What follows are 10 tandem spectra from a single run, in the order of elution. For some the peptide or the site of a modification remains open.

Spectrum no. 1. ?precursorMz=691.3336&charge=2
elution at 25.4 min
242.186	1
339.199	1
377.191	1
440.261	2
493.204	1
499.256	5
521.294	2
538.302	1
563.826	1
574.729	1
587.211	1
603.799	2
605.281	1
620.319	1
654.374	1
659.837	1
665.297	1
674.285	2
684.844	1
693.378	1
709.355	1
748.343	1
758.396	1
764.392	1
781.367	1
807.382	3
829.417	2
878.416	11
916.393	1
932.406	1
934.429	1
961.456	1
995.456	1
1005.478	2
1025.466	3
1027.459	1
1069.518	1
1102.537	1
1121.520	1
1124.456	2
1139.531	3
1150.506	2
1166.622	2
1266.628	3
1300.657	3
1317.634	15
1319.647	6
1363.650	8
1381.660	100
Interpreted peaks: 339.20 = b3-H2O; 605.28 = y5; 807.38 = y7; 878.42 = y8; 961.46 = y9-CH4SO; 1005.48 = b9; 1025.47 = y9; 1121.52 = y10-NH3; 1266.63 = y11; 1381.66 = prec
Peptide: DKIM(ox)ATTIDN(deam)SR (fair)

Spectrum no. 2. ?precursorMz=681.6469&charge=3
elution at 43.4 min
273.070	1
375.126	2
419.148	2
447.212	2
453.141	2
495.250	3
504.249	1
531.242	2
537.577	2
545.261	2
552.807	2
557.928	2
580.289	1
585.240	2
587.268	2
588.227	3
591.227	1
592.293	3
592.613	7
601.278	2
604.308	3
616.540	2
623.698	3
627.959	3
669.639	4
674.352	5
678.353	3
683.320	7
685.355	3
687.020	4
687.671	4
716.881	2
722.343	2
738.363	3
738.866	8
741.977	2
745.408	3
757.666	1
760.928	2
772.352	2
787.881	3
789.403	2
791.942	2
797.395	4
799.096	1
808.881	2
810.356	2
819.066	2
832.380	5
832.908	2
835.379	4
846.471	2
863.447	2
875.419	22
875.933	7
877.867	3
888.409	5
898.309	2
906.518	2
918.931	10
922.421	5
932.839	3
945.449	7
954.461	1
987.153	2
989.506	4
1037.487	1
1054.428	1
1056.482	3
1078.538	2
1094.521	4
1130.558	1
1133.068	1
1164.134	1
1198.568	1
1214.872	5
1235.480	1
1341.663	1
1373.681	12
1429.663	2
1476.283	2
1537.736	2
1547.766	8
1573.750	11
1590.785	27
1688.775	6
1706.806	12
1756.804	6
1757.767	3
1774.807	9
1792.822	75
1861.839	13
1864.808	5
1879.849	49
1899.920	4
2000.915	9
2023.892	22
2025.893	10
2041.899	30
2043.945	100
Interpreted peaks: no assignments
Peptide: no peptide assigned

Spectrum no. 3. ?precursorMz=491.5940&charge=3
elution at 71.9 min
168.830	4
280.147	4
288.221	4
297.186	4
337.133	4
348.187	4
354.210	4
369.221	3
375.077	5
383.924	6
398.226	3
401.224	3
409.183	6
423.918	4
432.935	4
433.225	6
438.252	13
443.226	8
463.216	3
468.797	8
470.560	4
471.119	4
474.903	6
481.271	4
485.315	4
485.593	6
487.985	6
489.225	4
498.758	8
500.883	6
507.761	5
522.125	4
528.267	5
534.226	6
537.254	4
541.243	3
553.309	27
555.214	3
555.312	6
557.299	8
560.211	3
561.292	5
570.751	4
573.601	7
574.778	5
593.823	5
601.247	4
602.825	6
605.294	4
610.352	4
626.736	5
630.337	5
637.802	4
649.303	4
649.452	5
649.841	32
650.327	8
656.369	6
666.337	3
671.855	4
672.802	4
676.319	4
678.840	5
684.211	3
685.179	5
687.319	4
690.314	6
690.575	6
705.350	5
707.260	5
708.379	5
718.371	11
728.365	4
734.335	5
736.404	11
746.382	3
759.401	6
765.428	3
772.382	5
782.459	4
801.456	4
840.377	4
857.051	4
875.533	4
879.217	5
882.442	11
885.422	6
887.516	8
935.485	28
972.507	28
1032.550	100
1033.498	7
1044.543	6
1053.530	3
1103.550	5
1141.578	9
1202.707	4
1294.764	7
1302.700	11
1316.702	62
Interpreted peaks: no assignments
Peptide: no reliable match

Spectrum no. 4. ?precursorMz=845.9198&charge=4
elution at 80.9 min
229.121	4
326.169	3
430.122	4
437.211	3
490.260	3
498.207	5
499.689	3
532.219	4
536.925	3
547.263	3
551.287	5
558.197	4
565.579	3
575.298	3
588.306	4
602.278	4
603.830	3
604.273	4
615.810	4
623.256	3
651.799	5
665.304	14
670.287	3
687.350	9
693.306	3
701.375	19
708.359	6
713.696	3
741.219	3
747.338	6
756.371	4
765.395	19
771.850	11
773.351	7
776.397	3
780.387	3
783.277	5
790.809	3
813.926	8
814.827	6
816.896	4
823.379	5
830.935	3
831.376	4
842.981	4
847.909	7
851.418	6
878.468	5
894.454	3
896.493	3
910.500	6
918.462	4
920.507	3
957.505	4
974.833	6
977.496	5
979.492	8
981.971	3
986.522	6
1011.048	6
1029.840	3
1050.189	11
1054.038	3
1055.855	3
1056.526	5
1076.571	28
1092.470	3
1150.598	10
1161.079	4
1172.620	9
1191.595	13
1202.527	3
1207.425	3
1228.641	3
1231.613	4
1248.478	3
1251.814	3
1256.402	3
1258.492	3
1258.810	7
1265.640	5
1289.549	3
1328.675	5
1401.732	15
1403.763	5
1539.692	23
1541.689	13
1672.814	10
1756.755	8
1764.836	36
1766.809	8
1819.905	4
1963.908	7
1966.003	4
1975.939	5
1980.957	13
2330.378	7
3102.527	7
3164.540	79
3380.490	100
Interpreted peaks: 490.26 = y8²⁺; 665.30 = b12-H2O²⁺; 701.38 = y12²⁺; 708.36 = y5; 765.40 = y13²⁺; 813.93 = y14²⁺; 1055.86 = y28³⁺; 1076.57 = y9; 1191.60 = y10; 1401.73 = y12; 1539.69 = b28²⁺; 1819.91 = y16-H2O
Peptide: SQPM(ox)M(diox)PVSRPMGPVPNPQPIDPASLEEFKR (speculative); else SQPM(ox)MPVSRPM(diox)GPVPNPQPIDPASLEEFKR (speculative); else SQPMMPVSRPM(diox)GP(ox)VPNPQPIDPASLEEFKR (speculative); else SQPMMPVSRPM(diox)GPVP(ox)NPQPIDPASLEEFKR (speculative)
The doubt is over which residue is modified.

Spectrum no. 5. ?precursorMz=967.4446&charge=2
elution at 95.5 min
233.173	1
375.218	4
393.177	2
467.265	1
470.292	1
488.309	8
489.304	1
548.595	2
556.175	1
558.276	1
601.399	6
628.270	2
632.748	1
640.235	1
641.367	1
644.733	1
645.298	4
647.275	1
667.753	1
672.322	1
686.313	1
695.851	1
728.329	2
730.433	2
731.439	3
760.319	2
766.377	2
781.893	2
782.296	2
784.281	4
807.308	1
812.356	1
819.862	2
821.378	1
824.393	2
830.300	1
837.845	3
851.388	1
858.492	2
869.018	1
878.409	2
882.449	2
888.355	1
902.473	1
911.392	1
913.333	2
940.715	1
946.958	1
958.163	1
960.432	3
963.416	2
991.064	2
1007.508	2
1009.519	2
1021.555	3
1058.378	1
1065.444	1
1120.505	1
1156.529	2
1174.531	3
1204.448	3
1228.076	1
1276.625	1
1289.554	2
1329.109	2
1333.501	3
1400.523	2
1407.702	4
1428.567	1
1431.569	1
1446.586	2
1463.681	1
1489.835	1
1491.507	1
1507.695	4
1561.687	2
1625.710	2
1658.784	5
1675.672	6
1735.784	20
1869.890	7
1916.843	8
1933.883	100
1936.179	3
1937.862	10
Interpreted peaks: 375.22 = y3; 470.29 = y4-H2O; 488.31 = y4; 601.40 = y5; 628.27 = b5-NH3; 645.30 = b5; 730.43 = y6; 784.28 = b6; 821.38 = y13-NH3²⁺; 858.49 = y7; 913.33 = b7; 1021.56 = y8; 1058.38 = b8-H2O; 1204.45 = b9; 1333.50 = b10; 1428.57 = b11-H2O; 1446.59 = b11; 1658.78 = y13; 1933.88 = prec
Peptide: M(ox)QQQLDEYQELLDIK + an aluminium ion in place of three protons (+23.958 Da) (site open) (good)

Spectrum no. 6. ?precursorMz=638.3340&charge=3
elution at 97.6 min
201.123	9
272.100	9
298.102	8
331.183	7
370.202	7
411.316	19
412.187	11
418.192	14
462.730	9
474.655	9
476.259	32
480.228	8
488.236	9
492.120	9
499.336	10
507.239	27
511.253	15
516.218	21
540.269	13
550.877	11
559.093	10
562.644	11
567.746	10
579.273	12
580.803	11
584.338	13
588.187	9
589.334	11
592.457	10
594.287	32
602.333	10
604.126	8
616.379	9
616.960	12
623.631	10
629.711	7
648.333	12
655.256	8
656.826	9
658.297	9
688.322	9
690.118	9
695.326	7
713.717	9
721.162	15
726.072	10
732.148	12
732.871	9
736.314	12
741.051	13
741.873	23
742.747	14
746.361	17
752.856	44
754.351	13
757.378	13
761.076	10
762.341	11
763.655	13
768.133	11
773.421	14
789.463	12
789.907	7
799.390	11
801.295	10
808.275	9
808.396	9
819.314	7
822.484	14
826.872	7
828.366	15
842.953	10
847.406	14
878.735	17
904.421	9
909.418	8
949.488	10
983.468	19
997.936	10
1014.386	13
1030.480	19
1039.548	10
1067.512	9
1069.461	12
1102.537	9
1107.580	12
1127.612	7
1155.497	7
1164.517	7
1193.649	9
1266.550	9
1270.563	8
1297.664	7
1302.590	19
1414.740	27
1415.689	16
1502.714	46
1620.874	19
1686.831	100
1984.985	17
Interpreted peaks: 370.20 = y6-H2O²⁺; 594.29 = y10²⁺; 602.33 = y5-H2O; 799.39 = y14-H2O²⁺; 808.40 = y14²⁺; 983.47 = y8-H2O; 1302.59 = y11; 1415.69 = y12; 1502.71 = y13; 1686.83 = y15
Peptide: LIALSIDSVEDHLAW(ox)SK (speculative)

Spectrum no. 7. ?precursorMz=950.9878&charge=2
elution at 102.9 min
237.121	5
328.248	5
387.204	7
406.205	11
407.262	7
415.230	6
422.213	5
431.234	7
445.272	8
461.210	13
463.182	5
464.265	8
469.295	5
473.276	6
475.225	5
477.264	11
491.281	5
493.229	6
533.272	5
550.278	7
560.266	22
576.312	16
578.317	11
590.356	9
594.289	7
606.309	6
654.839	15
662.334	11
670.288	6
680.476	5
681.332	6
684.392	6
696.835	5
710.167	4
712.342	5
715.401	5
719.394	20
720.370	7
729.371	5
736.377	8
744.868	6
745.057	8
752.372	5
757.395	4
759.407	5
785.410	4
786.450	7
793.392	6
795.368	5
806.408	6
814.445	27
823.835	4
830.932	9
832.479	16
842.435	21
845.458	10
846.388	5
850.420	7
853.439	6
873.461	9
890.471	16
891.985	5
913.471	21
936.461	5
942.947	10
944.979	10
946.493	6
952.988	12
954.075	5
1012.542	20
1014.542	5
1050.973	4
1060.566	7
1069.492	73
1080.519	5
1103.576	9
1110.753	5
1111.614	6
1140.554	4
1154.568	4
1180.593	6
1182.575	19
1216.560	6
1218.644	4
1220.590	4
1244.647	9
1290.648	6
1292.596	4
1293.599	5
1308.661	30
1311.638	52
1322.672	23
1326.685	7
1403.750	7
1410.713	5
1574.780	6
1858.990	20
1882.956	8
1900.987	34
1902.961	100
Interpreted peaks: 406.21 = y3-NH3; 473.28 = b4-H2O; 491.28 = b4; 493.23 = internal TYVE; 590.36 = b5; 681.33 = y5; 696.84 = y11-H2O²⁺; 719.39 = b6; 832.48 = b7; 1069.49 = y8; 1182.58 = y9; 1293.60 = y10-H2O; 1311.64 = y10; 1410.71 = y11
Peptide: LITYVELPQYEETFR (fair)

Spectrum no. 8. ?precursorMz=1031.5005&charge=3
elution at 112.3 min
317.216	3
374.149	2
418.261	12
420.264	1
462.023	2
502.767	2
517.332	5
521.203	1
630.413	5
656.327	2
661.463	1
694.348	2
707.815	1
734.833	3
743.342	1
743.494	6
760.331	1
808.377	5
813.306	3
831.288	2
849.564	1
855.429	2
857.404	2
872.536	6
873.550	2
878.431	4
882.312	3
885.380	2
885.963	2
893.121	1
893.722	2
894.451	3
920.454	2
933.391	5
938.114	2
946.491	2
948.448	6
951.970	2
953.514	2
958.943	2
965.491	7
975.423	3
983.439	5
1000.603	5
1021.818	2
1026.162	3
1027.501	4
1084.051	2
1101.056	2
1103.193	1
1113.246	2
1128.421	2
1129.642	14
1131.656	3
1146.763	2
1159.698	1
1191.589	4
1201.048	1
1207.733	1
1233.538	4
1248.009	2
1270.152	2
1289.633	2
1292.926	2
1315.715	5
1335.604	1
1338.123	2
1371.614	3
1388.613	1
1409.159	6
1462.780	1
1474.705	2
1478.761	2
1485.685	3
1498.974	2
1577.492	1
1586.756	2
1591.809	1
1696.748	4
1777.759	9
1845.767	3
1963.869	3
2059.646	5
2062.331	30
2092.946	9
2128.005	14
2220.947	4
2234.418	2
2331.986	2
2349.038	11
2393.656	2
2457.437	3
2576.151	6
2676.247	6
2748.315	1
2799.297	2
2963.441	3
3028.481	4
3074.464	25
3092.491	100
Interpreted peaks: 317.22 = y3; 418.26 = y4; 517.33 = y5; 630.41 = y6; 743.49 = y7; 872.54 = y8; 894.45 = b8; 948.45 = b9-NH3; 965.49 = b9; 1000.60 = y9; 1129.64 = y10; 1191.59 = b11; 1338.12 = b23²⁺; 1462.78 = y13; 1591.81 = y14; 1777.76 = b15; 1963.87 = b17; 2128.01 = y18; 2220.95 = b19; 2331.99 = b20-H2O; 2576.15 = b22; 3092.49 = prec
Peptide: QFAPIHAEAPEFM(diox)EM(ox)SVEQEILVTGIK (good)

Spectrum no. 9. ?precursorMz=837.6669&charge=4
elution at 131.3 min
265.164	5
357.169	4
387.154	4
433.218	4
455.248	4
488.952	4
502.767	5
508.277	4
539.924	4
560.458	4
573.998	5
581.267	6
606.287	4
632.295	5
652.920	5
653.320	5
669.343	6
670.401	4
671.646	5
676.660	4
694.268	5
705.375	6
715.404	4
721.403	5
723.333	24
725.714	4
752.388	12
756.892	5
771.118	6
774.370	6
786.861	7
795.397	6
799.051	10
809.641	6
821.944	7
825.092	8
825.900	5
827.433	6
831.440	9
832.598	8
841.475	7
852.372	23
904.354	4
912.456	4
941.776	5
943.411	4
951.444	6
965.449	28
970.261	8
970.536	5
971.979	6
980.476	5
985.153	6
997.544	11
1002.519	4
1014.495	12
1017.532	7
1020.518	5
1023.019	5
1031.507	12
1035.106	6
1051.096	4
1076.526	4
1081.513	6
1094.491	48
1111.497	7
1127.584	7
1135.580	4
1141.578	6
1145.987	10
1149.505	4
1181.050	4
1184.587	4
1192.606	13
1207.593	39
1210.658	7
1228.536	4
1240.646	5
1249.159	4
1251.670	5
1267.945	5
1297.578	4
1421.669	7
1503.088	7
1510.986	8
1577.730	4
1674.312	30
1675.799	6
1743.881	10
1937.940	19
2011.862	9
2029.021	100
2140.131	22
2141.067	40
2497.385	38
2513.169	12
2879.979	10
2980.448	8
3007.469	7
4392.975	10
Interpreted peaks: 669.34 = b12-H2O²⁺; 676.66 = b19³⁺; 723.33 = y6; 795.40 = y14-NH3²⁺; 852.37 = y7; 965.45 = y8; 1014.50 = b19²⁺; 1094.49 = y9; 1127.58 = b21²⁺; 1207.59 = y10; 2141.07 = b20; 3007.47 = y27
Peptide: IVKPN(deam)GEKPDEFESGISQALLELEM(ox)NSDLK (tentative); else IVKPNGEKPDEFESGISQ(deam)ALLELEM(ox)NSDLK (speculative)
The doubt is over which residue is modified.

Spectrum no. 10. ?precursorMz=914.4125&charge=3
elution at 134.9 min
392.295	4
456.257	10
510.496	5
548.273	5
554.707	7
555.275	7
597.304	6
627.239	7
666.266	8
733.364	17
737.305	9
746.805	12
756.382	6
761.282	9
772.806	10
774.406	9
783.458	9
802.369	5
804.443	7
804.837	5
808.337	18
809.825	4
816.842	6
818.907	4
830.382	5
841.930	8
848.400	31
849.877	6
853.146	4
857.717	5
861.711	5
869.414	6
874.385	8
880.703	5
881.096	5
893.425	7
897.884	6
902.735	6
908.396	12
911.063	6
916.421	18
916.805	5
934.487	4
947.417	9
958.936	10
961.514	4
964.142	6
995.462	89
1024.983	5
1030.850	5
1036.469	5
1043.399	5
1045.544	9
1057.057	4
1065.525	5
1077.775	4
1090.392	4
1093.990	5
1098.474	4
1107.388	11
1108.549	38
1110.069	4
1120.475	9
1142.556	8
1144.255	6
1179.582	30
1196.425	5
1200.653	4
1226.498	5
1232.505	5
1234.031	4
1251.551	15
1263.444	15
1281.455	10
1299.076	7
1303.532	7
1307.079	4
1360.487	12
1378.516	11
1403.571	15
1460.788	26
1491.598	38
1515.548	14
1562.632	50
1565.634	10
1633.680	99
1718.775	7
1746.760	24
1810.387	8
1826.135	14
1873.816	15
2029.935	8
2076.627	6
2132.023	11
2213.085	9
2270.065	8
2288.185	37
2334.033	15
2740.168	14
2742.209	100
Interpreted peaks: 733.36 = y6; 774.41 = y14²⁺; 830.38 = y7-H2O; 848.40 = y7; 908.40 = prec-H2O³⁺; 958.94 = y17²⁺; 995.46 = y8; 1107.39 = b10; 1108.55 = y9; 1179.58 = y10; 1263.44 = b12-H2O; 1281.46 = b12; 1360.49 = b13-H2O; 1378.52 = b13; 1491.60 = b14; 1562.63 = b15; 1633.68 = b16; 1746.76 = b17; 2029.94 = y18
Peptide: SSSFSDTLEESSPIAAIFDTENLEK and an aluminium ion in place of three protons (+23.958 Da), position not fixed by the fragments (good)

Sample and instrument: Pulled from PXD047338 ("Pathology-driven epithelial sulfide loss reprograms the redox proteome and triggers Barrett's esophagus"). The biological source of the sample is Homo sapiens. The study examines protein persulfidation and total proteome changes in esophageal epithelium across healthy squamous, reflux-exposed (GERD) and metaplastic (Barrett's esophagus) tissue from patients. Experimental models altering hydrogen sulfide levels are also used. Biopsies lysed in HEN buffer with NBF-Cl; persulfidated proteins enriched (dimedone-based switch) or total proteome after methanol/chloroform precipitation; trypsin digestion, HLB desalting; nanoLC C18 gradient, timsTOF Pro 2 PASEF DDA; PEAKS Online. Sample conditions: material: esophageal biopsy. The protease here was trypsin. These spectra were measured on timsTOF Pro 2.